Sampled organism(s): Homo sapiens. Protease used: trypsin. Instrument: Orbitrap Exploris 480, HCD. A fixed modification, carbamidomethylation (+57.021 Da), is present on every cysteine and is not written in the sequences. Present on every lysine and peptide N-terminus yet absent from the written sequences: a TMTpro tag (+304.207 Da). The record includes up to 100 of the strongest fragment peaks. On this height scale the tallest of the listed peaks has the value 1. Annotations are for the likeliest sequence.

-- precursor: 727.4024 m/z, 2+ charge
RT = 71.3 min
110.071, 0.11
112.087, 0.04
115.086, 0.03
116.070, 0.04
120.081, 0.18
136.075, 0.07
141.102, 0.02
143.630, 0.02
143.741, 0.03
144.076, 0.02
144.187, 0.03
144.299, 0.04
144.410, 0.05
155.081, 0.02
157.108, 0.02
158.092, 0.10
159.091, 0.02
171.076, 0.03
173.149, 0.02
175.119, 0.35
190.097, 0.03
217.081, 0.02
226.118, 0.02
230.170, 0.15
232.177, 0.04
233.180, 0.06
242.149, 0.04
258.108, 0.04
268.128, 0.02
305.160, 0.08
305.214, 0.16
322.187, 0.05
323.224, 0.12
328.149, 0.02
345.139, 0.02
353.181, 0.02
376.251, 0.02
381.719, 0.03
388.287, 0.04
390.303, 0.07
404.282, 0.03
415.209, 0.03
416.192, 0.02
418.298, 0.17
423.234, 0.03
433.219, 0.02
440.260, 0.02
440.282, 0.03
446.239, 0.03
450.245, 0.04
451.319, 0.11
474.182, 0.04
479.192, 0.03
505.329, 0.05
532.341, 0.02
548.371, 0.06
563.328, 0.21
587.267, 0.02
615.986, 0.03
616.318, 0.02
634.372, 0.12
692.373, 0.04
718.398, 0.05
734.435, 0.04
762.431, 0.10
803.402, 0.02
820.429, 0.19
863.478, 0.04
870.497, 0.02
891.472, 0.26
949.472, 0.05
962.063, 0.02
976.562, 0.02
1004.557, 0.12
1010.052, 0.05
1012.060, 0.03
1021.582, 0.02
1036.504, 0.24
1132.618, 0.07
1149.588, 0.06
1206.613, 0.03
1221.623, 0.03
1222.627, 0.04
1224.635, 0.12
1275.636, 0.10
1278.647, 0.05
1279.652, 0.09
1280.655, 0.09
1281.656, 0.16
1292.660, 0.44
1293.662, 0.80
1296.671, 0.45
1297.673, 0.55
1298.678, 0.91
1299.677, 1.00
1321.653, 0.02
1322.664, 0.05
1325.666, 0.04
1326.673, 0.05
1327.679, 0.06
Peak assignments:
- 175.12: y1 +R
- 322.19: y2 +F
- 450.25: y3 +Q
- 563.33: y4 +L
- 692.37: y5 +E
- 820.43: y6 +Q
- 949.47: y7 +E
- 1036.50: y8 +S
- 418.30: b1 +L
- 505.33: b2 +S
- 634.37: b3 +E
- 762.43: b4 +Q
- 891.47: b5 +E
- 1004.56: b6 +L
- 1132.62: b7 +Q
- 157.11: y1-H2O
- 158.09: y1-NH3
- 305.16: y2-NH3
- 433.22: y3-NH3
- 803.40: y6-NH3
- 390.30: a1
- 734.44: a4
- 863.48: a5
- 976.56: a6
- 718.40: precursor-H2O 2+
- 345.14: internal-SEQ
- 474.18: internal-SEQE
- 112.09: immonium R-NH3
- 120.08: immonium F
- 305.21: whole tag
Suggested sequence: LSEQELQFR - 0.99
Mods: only the fixed ones
Molecular formula: C58[13C]7H105N15[15N]2O20
Monoisotopic mass: 1452.7897 Da
Explained intensity: 30%
Bond coverage: 8 of 8
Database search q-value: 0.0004
Protein: MICOS complex subunit MIC60 (IMMT, Q16891)
Location: 517-525
Species: Homo sapiens
Measured neutral mass: 1452.790 Da
Order taken from the database: none